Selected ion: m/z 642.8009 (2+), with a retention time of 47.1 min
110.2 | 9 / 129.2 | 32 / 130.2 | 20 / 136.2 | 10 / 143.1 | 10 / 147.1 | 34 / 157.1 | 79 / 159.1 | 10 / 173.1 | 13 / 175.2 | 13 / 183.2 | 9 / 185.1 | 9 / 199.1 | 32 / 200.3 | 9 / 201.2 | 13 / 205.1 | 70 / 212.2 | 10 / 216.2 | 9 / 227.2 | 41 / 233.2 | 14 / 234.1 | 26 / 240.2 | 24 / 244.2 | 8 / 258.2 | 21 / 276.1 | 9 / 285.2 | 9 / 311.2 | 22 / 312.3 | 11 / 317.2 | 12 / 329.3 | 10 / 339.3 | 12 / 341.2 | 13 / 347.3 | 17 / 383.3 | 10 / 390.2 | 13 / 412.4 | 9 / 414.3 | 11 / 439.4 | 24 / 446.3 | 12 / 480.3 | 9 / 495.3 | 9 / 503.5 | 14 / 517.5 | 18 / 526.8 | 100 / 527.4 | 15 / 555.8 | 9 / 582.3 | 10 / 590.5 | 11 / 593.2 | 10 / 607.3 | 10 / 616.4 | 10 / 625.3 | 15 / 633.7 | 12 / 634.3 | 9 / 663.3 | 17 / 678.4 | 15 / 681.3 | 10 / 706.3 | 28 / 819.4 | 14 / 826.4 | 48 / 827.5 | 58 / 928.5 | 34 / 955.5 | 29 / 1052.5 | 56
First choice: TMPEYC(cam)GVISK - 90%
Modified residues: carbamidomethylation on C6
Formula: C55H89N13O18S2
Calculated monoisotopic mass: 1283.5890 Da
Mass error: -1.4 ppm
Explained intensity: 38%
Bonds covered: 9 of 10
Residues the ladder does not order: T1-M2
Peaks accounted for:
129.2  y1-H2O
136.2  imm. Y
147.1  y1
205.1  a2
216.2  y2-H2O
233.2  b2
234.1  y2
347.3  y3
446.3  y4
503.5  y5
526.8  y9++
663.3  y6
826.4  y7
955.5  y8
1052.5  y9

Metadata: Origin (species): Salmonella phage SPN3US. Enzymatic digestion was performed using trypsin. MS used: Orbitrap Fusion Lumos. Fragment masses are of low resolution, good to about 0.5 m/z.